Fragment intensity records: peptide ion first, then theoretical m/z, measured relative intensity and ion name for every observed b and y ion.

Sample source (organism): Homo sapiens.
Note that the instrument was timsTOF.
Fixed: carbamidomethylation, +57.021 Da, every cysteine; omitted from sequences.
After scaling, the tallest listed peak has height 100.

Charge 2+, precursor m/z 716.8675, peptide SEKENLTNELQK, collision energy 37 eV
(474.219,73) b4,(588.262,60) b5,(631.341,88) y5,(701.346,48) b6,(732.389,73) y6
(802.394,99) b7,(845.473,75) y7,(959.516,100) y8,(1045.480,42) b9,(1088.558,48) y9
(1216.653,44) y10

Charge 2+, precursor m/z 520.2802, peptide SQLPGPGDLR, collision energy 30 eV
(216.098,88) b2,(329.182,52) b3,(460.251,100) y4,(557.304,53) y5,(614.326,55) y6
(711.378,73) y7,(824.462,45) y8

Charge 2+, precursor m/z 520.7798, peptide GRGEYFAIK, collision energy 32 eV
(260.197,88) y2,(331.234,42) y3,(400.194,29) b4,(563.257,30) b5,(641.366,66) y5
(710.326,47) b6,(781.363,100) b7,(827.430,14) y7,(894.447,43) b8

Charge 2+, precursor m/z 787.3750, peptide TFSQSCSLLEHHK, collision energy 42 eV
(421.231,33) y3,(550.273,100) y4,(663.357,10) y5,(776.441,58) y6,(863.473,68) y7
(1110.536,56) y9

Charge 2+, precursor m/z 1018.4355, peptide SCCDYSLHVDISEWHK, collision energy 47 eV
(470.251,100) y3,(523.128,67) b4,(686.326,92) y5,(799.410,10) y6,(886.307,11) b7
(914.437,74) y7,(1013.505,75) y8,(1122.434,10) b9,(1150.564,69) y9

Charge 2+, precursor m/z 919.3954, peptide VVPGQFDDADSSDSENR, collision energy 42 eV
(481.277,85) b5,(505.237,66) y4,(794.328,40) y7,(909.354,100) y8,(980.392,58) y9
(1095.418,39) y10,(1210.445,26) y11

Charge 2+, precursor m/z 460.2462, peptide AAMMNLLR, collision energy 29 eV
(288.203,69) y2,(401.287,59) y3,(515.330,32) y4,(632.289,36) b6,(646.370,100) y5
(777.411,32) y6

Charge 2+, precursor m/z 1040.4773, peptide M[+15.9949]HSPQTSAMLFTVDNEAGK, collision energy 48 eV
(285.102,100) b2,(372.134,53) b3,(518.257,31) y5,(597.245,16) b5,(633.284,30) y6
(698.293,26) b6,(833.400,56) y8,(856.362,48) b8,(980.468,44) y9,(1093.552,14) y10

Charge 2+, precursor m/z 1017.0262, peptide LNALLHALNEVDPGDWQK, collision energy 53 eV
(299.171,33) b3,(412.255,46) b4,(461.251,43) y3,(525.340,38) b5,(662.398,49) b6
(730.352,100) y6,(733.436,73) b7,(845.379,24) y7,(846.520,35) b8,(1073.490,29) y9
(1187.533,30) y10,(1303.700,30) b12,(1371.654,22) y12